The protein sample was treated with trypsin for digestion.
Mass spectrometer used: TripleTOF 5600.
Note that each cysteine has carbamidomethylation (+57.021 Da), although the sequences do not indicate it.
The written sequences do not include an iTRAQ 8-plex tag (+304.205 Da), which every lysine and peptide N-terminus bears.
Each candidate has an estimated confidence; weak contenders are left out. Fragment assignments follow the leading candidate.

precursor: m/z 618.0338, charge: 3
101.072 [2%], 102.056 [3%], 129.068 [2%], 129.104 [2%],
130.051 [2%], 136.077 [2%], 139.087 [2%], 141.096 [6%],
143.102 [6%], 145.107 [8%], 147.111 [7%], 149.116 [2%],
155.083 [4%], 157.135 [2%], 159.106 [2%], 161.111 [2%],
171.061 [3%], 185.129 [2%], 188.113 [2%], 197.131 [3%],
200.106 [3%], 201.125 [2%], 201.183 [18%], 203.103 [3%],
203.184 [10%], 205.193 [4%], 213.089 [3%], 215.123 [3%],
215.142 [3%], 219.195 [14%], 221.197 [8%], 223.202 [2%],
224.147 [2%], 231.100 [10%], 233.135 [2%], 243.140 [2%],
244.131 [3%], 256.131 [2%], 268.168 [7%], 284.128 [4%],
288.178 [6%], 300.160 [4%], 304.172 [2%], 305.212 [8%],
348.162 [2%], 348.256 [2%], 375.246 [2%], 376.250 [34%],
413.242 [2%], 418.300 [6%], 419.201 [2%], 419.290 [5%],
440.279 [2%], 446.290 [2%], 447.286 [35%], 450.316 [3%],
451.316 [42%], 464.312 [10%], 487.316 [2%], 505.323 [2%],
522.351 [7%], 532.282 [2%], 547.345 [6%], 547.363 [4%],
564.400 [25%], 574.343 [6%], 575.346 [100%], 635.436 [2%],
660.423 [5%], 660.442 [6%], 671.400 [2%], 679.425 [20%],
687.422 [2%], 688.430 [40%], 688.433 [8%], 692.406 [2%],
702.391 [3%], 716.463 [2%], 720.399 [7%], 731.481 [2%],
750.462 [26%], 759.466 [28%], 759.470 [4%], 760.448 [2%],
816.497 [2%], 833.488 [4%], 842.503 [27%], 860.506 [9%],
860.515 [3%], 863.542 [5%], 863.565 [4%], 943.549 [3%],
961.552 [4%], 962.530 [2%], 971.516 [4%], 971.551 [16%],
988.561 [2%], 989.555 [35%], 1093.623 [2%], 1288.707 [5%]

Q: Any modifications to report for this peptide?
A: Negative.

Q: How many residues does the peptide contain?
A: 12 residues.

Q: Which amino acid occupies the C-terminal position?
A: The residue is lysine (K).

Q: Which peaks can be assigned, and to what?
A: 451.316 is y1, 564.400 is y2, 679.425 is y3, 750.462 is y4, 863.542 is y5, 1093.623 is y7, 376.250 is b1, 447.286 is b2, 575.346 is b3, 688.430 is b4, 759.466 is b5, 860.515 is b6, 989.555 is b7, 1288.707 is b10, 671.400 is b4-NH3, 842.503 is b6-H2O, 971.551 is b7-H2O, 348.256 is a1, 419.290 is a2, 547.345 is a3, 185.129 is internal-LA, 413.242 is internal-IADI, 101.072 is immonium Q, 102.056 is immonium E, 305.212 is cleaved tag

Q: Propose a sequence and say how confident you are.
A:
  AAQLATEIADIK, 99%